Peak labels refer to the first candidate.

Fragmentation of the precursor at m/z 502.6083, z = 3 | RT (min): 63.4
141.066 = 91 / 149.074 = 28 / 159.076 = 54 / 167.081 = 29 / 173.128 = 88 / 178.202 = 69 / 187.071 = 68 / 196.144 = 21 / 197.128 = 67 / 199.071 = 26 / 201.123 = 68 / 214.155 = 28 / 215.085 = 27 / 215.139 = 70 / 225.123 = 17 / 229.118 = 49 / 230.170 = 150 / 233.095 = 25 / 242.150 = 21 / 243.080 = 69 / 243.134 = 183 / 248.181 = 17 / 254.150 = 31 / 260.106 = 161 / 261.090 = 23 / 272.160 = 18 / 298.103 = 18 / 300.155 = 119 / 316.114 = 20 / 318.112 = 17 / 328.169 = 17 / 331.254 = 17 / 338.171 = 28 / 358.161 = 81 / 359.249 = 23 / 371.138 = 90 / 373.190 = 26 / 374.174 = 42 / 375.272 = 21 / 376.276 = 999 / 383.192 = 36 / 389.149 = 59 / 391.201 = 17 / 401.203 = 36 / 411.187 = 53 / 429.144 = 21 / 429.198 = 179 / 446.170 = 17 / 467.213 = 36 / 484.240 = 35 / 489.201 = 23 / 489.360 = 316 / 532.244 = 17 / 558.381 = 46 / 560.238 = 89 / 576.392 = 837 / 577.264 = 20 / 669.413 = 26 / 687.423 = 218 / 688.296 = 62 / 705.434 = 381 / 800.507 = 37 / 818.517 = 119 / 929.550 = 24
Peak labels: 376.276 (y1); 489.360 (y2); 576.392 (y3); 705.434 (y4); 818.517 (y5); 187.071 (b2); 300.155 (b3); 429.198 (b4); 560.238 (b5); 688.296 (b6); 359.249 (y1-NH3); 558.381 (y3-H2O); 687.423 (y4-H2O); 800.507 (y5-H2O); 929.550 (y6-NH3); 411.187 (b4-H2O); 159.076 (a2); 272.160 (a3); 401.203 (a4); 532.244 (a5); 173.128 (int SL-CO); 201.123 (int SL); 214.155 (int QI-CO); 215.139 (int LE-CO); 225.123 (int LE-H2O); 229.118 (int DL); 233.095 (int EM-CO); 242.150 (int QI); 243.080 (int EM-H2O); 243.134 (int LE); 260.106 (int MQ); 261.090 (int EM); 358.161 (int DLE); 371.138 (int EMQ-H2O); 373.190 (int MQI); 374.174 (int LEM); 389.149 (int EMQ); 489.201 (int DLEM); 230.170 (whole tag)
Peptide: ADLEMQIESLK[TMT6plex] 99%
Error: +1.4 ppm
Cleavages seen: 9 of 10
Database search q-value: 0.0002
Observed mass: 1504.803 Da
Order not shown by the fragments: A1-D2

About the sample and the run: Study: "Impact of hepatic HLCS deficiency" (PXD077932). The sample was prepared from Mus musculus. Recorded for this sample: run type: fraction series; material: liver; genotype: Hlcs floxed; time: 24 h fasted; tmt mix: eGFP-injected control and iCre-injected Hlcs liver knockout; fraction: 19. Protease used: trypsin. How were the spectra acquired? On Orbitrap Fusion Lumos, using HCD.